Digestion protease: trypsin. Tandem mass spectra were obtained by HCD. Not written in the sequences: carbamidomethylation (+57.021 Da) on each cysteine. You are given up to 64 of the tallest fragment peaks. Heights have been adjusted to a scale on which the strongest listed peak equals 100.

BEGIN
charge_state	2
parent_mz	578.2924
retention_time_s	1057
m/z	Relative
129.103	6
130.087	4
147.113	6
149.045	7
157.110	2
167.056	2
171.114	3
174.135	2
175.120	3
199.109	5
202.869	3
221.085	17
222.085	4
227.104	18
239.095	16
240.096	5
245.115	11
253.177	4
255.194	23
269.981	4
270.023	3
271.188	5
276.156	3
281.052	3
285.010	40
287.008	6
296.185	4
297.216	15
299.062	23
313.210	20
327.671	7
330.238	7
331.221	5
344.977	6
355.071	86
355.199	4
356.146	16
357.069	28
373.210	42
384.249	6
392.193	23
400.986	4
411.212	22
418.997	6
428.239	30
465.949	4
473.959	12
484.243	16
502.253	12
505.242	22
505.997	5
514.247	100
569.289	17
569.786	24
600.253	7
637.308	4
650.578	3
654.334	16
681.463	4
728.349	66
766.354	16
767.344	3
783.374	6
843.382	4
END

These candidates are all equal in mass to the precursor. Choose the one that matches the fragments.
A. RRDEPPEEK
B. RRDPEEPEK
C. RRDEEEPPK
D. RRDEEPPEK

Candidate B. Looking at matched b and y ions, we get 10 for A, 13 for B, 6 for C and 10 for D.

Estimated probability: 99%
Interpreted peaks: 728.349 y6 | 373.210 y3 | 428.239 b3 | 569.786 prec-17^2+ | 392.193 b6^2+ | 505.242 b8^2+ | 411.212 b3-17 | 313.210 b2 | 227.104 int PE | 569.289 prec-18^2+ | 356.146 int PEE | 654.334 b5 | 484.243 y4-18 | 766.354 b6-17 | 502.253 y4 | 327.671 b5^2+ | 783.374 b6 | 129.103 y1-18 | 147.113 y1 | 199.109 int PE-28 | 637.308 b5-17 | 130.087 y1-17 | 296.185 b2-17 | 355.199 y3-18 | 843.382 y7 | 276.156 y2